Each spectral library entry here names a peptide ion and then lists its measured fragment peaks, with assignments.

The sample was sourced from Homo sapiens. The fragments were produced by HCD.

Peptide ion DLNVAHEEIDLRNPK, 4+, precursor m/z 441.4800
110.072;15 [imm H] 120.081;10 127.087;5 129.103;19 [y_1-H2O] 130.087;10 [y_1-NH3]
141.102;13 143.118;8 147.113;17 [y_1] 155.082;6 156.102;6
169.098;6 169.134;42 171.113;10 175.119;8 183.113;13
183.149;10 186.124;27 197.129;14 199.181;15 201.124;100 [a_2]
209.104;16 211.144;5 214.119;8 226.155;5 [y_2-H2O] 228.134;7
229.119;10 [b_2] 244.166;17 [y_2] 267.110;5 268.166;6 294.182;11
314.201;5 [y_5++] 325.188;9 331.198;6 338.146;5 [AHE internal] 369.224;8
370.228;9 375.182;6 384.235;7 [LRN internal] 393.192;11 425.222;5
456.229;5 488.267;11 501.304;26 522.236;12 537.354;6
547.299;7 556.265;7 593.272;24 601.350;22 614.391;13
624.264;6 627.396;10 [y_5] 666.307;5 667.298;10 684.322;20
695.303;5 711.441;17 724.312;10 732.397;6 742.422;6 [y_6]
768.463;40 783.390;16 984.549;6 [y_8] 1113.589;7 [y_9]
Estimated probability: 90%

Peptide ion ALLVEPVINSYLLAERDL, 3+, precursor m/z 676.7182
157.133;36 [a_2] 169.133;17 [PV-CO internal] 185.128;50 [b_2] 185.164;17 [LV-CO internal] 197.128;19 [PV internal]
199.180;9 [LL-CO internal] 201.086;4 [AE internal] 201.123;5 212.359;4 213.159;9 [LV internal]
223.107;4 225.195;7 227.175;4 [LL internal] 228.134;6 [IN internal] 229.118;5 [y_2-H2O]
253.191;8 280.165;5 298.212;40 [b_3] 310.212;8 [PVI internal] 311.171;4
314.170;5 [LAE internal] 326.171;4 [VEP internal] 342.201;4 [LVE internal] 365.145;4 [NSY internal] 369.285;5 [a_4]
386.203;4 [y_3-NH3] 393.249;4 397.281;10 [b_4] 403.229;12 [y_3] 413.239;7
424.254;14 [PVIN internal] 425.250;4 427.252;7 [LLAE internal] 490.222;5 493.276;7
511.283;7 [PVINS internal] 526.324;11 [b_5] 532.272;30 [y_4] 585.299;4 [y_5-H2O] 603.309;100 [y_5]
605.308;7 622.321;6 623.376;4 [b_6] 656.342;4 674.356;5
716.392;94 [y_6] 722.448;10 [b_7] 743.408;4 751.913;6 [y_13++] 787.437;4
829.476;62 [y_7] 835.530;8 [b_8] 852.482;4 911.565;5 992.539;15 [y_8]
1018.588;5 [b_10-H2O] 1036.599;7 [b_10] 1079.573;16 [y_9] 1100.623;6 1176.602;5
1193.618;25 [y_10] 1289.680;5 [y_11-NH3] 1306.698;16 [y_11] 1502.816;4 [y_13]
Estimated probability: 99%

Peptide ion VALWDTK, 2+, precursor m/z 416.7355
120.083;19 129.104;20 [y_1-H2O] 130.088;9 [y_1-NH3] 141.105;8 143.120;74 [a_2]
147.115;18 [y_1] 157.136;18 [AL-CO internal] 158.095;3 159.081;2 159.094;22 [imm W]
169.136;10 171.115;48 [b_2] 175.122;9 177.105;4 185.131;7 [AL internal]
187.089;3 212.143;3 217.085;2 [DT internal] 230.153;14 [y_2-H2O] 233.169;3
239.153;7 239.178;2 245.129;7 248.164;89 [y_2] 262.155;13
272.179;8 [LW-CO internal] 276.208;9 285.091;7 300.177;13 [LW internal] 302.118;15 [WD internal]
336.206;2 345.182;9 [y_3-H2O] 351.212;2 353.234;16 363.192;47 [y_3]
386.145;2 403.166;8 [WDT internal] 409.225;10 438.326;4 449.294;3
454.358;3 466.248;40 466.320;15 486.242;6 [ALWD internal] 516.252;8 [LWDT internal]
531.268;3 [y_4-H2O] 532.254;2 549.275;71 [y_4] 551.409;7 567.297;33 [b_5-H2O]
574.364;3 575.849;2 579.409;15 587.282;3 636.430;2
644.351;7 [y_5-H2O] 650.352;4 652.456;3 662.359;100 [y_5] 663.457;3
668.346;9 [b_6-H2O] 680.456;2 715.380;3 733.399;97 [y_6]
Estimated probability: 99%

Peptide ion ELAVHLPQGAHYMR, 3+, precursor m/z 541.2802
101.071;5 [imm Q] 102.055;9 [a_1] 110.071;64 [imm H] 115.087;5 120.081;30
129.102;5 143.118;7 147.113;8 175.119;13 [y_1] 183.113;5
186.124;3 191.118;8 197.128;12 201.123;23 214.118;13
215.139;72 [a_2] 219.112;6 223.155;38 [HL-CO internal] 225.124;6 [b_2-H2O] 226.118;5 [PQ internal]
229.118;10 234.144;4 237.134;16 [VH internal] 243.134;21 [b_2] 246.128;5
251.150;53 [HL internal] 264.134;4 268.166;7 285.192;5 290.160;4
296.161;9 [b_3-H2O] 306.158;6 [y_2] 308.171;32 [AVH internal] 314.171;16 [b_3] 350.219;9 [VHL internal]
367.233;4 421.256;15 [LAVH internal] 429.090;5 469.223;21 [y_3] 480.230;3 [y_8++]
498.266;4 [y_13+++] 504.291;3 517.272;6 517.335;4 532.287;17 [b_5-H2O]
570.309;3 588.310;12 606.282;23 [y_4] 645.371;13 [b_6-H2O] 663.381;5 [b_6]
677.322;7 [y_5] 683.393;5 716.368;9 734.341;28 [y_6] 768.385;8
790.455;4 796.476;4 808.430;4 862.399;14 [y_7] 863.442;8
959.452;100 [y_8] 998.545;4 [b_10-H2O] 1072.536;12 [y_9] 1242.521;4
Estimated probability: 99%